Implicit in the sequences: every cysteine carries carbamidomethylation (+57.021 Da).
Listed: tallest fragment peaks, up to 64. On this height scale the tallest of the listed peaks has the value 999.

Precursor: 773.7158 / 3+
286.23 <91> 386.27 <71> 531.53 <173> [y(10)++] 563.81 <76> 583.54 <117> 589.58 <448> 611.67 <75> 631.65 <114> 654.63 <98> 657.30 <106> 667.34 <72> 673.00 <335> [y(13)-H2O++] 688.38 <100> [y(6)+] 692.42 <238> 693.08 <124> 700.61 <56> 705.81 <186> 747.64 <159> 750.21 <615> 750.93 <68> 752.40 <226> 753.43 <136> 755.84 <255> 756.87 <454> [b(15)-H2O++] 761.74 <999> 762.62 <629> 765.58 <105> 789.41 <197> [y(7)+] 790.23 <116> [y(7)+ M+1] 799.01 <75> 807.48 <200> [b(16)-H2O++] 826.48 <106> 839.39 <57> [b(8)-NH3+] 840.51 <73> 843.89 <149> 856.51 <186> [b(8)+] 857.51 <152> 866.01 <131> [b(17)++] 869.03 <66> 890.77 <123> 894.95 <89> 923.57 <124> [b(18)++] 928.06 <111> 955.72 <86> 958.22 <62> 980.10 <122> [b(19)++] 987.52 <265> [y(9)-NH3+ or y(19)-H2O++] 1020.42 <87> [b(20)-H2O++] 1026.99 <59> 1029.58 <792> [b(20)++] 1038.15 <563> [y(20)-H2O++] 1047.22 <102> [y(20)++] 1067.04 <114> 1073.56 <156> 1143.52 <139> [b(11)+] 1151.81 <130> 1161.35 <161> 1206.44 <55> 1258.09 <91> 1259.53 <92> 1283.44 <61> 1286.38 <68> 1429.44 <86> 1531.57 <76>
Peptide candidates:
1) LLTGENDLTGEDGNTTVDIVSR - 0.90
PTMs: none; Bonds covered: 10 of 21; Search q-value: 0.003; Neutral mass: 2318.126 Da; Order taken from the database: T3-L8, T9-E11, G13-T15, S21-R22

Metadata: Taxon: Arabidopsis thaliana. Enzyme: trypsin. The measurements used LTQ Orbitrap as the mass spectrometer and CID for fragmentation. Low-resolution MS/MS; allow 0.5 m/z on fragment masses.